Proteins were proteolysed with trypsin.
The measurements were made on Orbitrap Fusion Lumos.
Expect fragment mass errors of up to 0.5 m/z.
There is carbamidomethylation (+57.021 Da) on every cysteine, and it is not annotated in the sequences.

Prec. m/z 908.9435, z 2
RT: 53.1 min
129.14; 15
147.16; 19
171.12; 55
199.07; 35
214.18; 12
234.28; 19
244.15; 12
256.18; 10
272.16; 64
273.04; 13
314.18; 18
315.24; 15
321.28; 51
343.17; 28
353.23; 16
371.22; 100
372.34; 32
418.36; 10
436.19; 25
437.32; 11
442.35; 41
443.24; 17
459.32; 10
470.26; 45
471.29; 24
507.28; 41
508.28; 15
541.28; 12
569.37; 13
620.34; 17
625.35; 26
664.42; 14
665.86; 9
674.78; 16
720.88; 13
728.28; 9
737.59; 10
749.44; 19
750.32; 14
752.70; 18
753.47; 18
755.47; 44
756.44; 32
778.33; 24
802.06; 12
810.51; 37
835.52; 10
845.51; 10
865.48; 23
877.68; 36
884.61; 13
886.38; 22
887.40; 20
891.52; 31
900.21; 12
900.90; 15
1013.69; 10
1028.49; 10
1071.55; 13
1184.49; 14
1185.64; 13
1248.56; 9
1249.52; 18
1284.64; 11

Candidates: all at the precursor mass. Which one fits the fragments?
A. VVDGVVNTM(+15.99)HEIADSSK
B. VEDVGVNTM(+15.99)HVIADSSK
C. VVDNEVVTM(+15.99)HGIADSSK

Which one? A, VVDGVVNTM(+15.99)HEIADSSK.

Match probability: 99%
Peak identities: 147.16 (y1 +K); 234.28 (y2 +S); 321.28 (y3 +S); 436.19 (y4 +D); 507.28 (y5 +A); 620.34 (y6 +I); 749.44 (y7 +E); 886.38 (y8 +H); 1248.56 (y11 +NTM(+15.99)); 199.07 (b2 +VV); 314.18 (b3 +D); 371.22 (b4 +G); 470.26 (b5 +V); 569.37 (b6 +V); 129.14 (y1-18); 353.23 (b4-18); 171.12 (a2); 343.17 (a4); 541.28 (a6); 900.21 (prec-18^2+); 372.34 (b4 isotope); 508.28 (y5 isotope)